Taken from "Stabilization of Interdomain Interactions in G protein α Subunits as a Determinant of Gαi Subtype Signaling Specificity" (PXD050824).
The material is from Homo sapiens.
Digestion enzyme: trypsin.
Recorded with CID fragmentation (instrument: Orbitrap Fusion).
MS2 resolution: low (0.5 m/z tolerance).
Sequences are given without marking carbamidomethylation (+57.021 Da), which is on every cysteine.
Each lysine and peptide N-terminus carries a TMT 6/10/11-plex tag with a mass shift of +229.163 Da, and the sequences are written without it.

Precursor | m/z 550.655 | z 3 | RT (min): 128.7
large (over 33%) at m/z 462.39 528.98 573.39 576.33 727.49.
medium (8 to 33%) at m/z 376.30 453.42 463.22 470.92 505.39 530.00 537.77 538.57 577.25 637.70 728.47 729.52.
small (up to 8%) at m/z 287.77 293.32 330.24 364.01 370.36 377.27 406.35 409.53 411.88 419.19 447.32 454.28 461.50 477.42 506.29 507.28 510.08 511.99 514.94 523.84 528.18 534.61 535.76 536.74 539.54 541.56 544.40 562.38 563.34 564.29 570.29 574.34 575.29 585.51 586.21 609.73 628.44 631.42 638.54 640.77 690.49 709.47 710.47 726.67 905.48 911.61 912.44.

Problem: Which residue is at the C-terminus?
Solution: Lysine, K.

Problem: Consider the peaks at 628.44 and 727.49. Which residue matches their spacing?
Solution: The two peaks differ by 99.05; this matches valine (V), residue mass 99.07.

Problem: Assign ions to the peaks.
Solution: y1 376.30; y2 505.39; y3 576.33; y6^2+ 462.39; b4 628.44; b5 727.49; b7 911.61; b8^2+ 537.77; b9^2+ 573.39; b10^2+ 637.70; y6-H2O^2+ 453.42; b5-H2O 709.47; b8-H2O^2+ 528.98; y1 isotope 377.27; y2 isotope 506.29; y3 isotope 577.25; b5-H2O isotope 710.47; b5 isotope 728.47

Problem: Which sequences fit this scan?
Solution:
1. LDGLVPSYAEK, probability 99%

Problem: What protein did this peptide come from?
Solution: Anthrax toxin receptor 2 (ANTXR2, P58335), residues 151 to 161.

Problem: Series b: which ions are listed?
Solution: b4, b5, b7, b8, b9 and b10.

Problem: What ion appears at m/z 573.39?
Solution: The signal at m/z 573.39 corresponds to b9^2+, namely the first 9 residues (LDGLVPSYA), charge 2+.

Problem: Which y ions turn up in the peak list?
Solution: y1, y2, y3 and y6.